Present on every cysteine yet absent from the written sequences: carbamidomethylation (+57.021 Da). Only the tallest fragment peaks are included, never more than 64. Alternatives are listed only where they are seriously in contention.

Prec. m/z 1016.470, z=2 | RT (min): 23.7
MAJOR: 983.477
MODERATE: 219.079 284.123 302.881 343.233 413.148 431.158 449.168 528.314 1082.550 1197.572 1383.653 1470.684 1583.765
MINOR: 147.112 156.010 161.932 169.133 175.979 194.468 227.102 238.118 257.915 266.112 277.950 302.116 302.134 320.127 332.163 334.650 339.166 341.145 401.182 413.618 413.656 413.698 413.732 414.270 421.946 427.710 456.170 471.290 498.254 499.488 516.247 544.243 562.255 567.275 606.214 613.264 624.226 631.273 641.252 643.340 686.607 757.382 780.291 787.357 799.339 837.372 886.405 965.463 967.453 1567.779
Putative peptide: ETAM[+15.9949]LSWDVPENDGGAPVK (confident, 99%)
Chemical formula: C87H134N22O32S
Calculated mass: 2030.9255 Da
Intensity explained: 72%
Bond coverage: 14 of 18
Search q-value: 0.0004
Protein: Titin (Ttn, A2ASS6)
Protein positions: 28081-28099
Observed mass: 2030.925 Da
Residues whose order the peaks leave open: E1-A3, P10-E11, P17-V18
What each peak is:
- 147.112: y1
- 219.079: internal-AM[+15.9949]
- 227.102: internal-PE
- 284.123: b3-H2O
- 302.116: internal-TAM[+15.9949]-H2O
- 302.134: b3
- 320.127: internal-TAM[+15.9949]
- 332.163: internal-AM[+15.9949]L
- 341.145: internal-PEN
- 343.233: y3
- 401.182: internal-WDV
- 414.270: y4
- 431.158: b4-H2O
- 449.168: b4
- 456.170: internal-PEND
- 471.290: y5
- 498.254: b5-CH4SO
- 528.314: y6
- 544.243: b5-H2O
- 562.255: b5
- 631.273: b6-H2O
- 643.340: y7
- 757.382: y8
- 965.463: y10-H2O
- 983.477: y10
- 1082.550: y11
- 1197.572: y12
- 1383.653: y13
- 1470.684: y14
- 1583.765: y15

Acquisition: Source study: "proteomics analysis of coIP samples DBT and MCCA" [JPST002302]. The specimen is from Mus musculus. Experimental condition: treatment: anti-MCCA antibody pull-down. The digest was prepared with trypsin. The instrument was Q Exactive, and the fragmentation method was HCD.